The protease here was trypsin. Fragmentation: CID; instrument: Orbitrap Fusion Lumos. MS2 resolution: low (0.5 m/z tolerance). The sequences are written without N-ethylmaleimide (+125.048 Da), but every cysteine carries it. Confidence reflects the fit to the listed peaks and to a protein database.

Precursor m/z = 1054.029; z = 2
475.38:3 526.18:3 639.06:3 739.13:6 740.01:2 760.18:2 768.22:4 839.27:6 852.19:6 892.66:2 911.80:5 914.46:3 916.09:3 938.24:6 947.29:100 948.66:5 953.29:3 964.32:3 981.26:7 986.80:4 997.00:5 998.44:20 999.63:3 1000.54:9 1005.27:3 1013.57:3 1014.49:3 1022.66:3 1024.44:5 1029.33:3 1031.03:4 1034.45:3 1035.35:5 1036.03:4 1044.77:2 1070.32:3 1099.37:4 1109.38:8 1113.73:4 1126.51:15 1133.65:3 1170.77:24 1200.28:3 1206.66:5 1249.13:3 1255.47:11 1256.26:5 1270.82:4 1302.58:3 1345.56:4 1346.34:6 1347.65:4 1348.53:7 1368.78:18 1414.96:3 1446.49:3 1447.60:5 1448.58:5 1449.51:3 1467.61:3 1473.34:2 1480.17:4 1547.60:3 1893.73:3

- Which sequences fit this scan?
  1. NVPCTVIEAGPCVVTQVK | 99%

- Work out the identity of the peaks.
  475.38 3 none
526.18 3 none
639.06 3 none
739.13 6 b6
740.01 2 b6 isotope
760.18 2 none
768.22 4 none
839.27 6 none
852.19 6 b7
892.66 2 none
911.80 5 none
914.46 3 none
916.09 3 none
938.24 6 none
947.29 100 y16 2+
948.66 5 none
953.29 3 a8
964.32 3 b8-NH3
981.26 7 none
986.80 4 none
997.00 5 y17 2+
998.44 20 y8
999.63 3 y8 isotope
1000.54 9 none
1005.27 3 none
1013.57 3 none
1014.49 3 none
1022.66 3 none
1024.44 5 a9
1029.33 3 none
1031.03 4 none
1034.45 3 b9-H2O
1035.35 5 b9-NH3
1036.03 4 none
1044.77 2 none
1070.32 3 none
1099.37 4 none
1109.38 8 none
1113.73 4 none
1126.51 15 y10
1133.65 3 none
1170.77 24 none
1200.28 3 none
1206.66 5 none
1249.13 3 none
1255.47 11 y11
1256.26 5 none
1270.82 4 none
1302.58 3 none
1345.56 4 none
1346.34 6 none
1347.65 4 none
1348.53 7 none
1368.78 18 y12
1414.96 3 none
1446.49 3 none
1447.60 5 none
1448.58 5 none
1449.51 3 none
1467.61 3 y13
1473.34 2 none
1480.17 4 none
1547.60 3 none
1893.73 3 y16

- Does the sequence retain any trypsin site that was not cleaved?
  None.

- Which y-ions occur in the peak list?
  y8, y10, y11, y12, y13, y16 and y17.